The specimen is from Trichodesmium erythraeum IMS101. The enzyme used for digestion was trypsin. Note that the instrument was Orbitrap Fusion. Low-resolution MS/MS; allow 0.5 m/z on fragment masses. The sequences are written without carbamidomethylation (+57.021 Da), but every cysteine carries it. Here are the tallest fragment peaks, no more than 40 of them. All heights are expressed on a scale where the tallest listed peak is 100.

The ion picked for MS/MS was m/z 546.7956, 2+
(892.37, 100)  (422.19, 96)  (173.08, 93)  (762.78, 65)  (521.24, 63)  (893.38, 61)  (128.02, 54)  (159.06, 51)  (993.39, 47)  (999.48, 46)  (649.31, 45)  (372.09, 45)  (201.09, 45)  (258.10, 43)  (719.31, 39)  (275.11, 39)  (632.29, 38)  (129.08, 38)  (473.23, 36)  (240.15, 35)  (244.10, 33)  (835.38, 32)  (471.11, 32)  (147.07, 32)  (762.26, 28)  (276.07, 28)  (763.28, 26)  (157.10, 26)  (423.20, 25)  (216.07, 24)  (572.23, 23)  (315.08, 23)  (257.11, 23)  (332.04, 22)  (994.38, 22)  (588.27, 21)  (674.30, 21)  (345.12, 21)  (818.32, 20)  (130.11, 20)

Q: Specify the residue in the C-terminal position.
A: Lysine, written K.

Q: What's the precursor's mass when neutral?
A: By the relation M = (m/z − 1.00728) × 2, M is 1091.577 Da.

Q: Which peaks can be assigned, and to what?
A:
y1 +K 147.07
y2 +Q 275.11
y3 +F 422.19
y4 +V 521.24
y5 +Q 649.31
y6 +W 835.38
y7 +G 892.37
y8 +T 993.39
b2 +VT 201.09
b3 +G 258.10
b5 +WQ 572.23
b7 +VF 818.32
y2-H2O 257.11
b3-H2O 240.15
a2 173.08
Imm-W 159.06
y3 iso1 423.20
y7 iso1 893.38
y8 iso1 994.38

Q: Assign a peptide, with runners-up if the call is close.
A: VTGWQVFQK [0.99]

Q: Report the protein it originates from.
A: Response regulator receiver protein (Tery_3494, Q10YU0), residues 60 to 68.

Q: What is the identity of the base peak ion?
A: m/z: 892.37 | Ion: y7 | Description: the last 7 residues (GWQVFQK), charge 1+

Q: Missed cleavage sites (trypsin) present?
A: The peptide contains none.

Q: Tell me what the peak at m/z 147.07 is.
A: m/z 147.07 is due to y1, that is, the last residue (K), charge 1+.